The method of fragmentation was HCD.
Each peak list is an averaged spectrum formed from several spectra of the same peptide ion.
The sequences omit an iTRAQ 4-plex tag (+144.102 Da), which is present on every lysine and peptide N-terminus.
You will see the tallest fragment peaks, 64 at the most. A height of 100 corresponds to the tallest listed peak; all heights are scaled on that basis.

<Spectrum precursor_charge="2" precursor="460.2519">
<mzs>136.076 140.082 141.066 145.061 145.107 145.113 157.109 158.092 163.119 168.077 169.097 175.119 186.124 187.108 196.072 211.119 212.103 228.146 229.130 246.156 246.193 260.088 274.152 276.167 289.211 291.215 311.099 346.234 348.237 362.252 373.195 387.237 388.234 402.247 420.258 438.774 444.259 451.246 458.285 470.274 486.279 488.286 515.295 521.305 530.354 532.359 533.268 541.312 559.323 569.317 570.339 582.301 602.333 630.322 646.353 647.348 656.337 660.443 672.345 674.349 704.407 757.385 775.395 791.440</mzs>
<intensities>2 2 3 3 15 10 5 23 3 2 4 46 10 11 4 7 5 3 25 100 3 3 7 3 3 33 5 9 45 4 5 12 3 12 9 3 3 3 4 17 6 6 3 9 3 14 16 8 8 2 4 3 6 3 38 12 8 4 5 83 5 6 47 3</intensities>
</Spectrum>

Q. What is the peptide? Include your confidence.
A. ELTADAR
Confidence in the match: almost certain, 99%

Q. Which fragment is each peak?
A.
tag ion: 145.107
y_1-H2O: 157.109
y_1-NH3: 158.092
y_1: 175.119
y_2-H2O: 228.146
y_2-NH3: 229.130
y_2: 246.156
b_1: 274.152
b_2: 387.237
b_2 isotope: 388.234
precursor-H2O++: 451.246
b_3-H2O: 470.274
b_3: 488.286
y_5: 533.268
b_4-H2O: 541.312
b_4: 559.323
y_6: 646.353
y_6 isotope: 647.348
b_5-H2O: 656.337
b_5: 674.349

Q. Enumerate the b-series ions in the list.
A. b1, b2, b3, b4 and b5.

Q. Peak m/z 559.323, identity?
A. That peak, m/z 559.323, is b_4: the first 4 residues (ELTA), charge 1+.